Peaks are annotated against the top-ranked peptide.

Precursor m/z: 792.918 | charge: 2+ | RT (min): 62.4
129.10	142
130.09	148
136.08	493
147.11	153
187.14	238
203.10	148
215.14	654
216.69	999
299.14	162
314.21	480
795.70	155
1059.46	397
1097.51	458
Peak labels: y1-H2O 129.10 | y1-NH3 130.09 | y1 147.11 | a2 187.14 | b2 215.14 | b3 314.21 | y9 1059.46
Peptide: TIVLVTHDMDEALK, 90%
Monoisotopic mass: 1583.8229 Da | Source protein: Quaternary amine transport ATP-binding protein (IGS65_007385, A0AAX1K1G4) | Organism: Streptococcus mutans | Residues whose order the peaks leave open: T1-I2, L4-V5, T6-L13

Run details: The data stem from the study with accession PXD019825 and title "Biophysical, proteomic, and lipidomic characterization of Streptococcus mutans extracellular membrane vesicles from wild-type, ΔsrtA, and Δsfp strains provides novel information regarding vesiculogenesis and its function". The sample analysed here came from Streptococcus mutans serotype C. The sample: material: cytoplasmic membrane; medium: Terleckyj defined medium; genotype: sfp deletion. Protein digestion was performed with trypsin. Recorded on Q Exactive HF.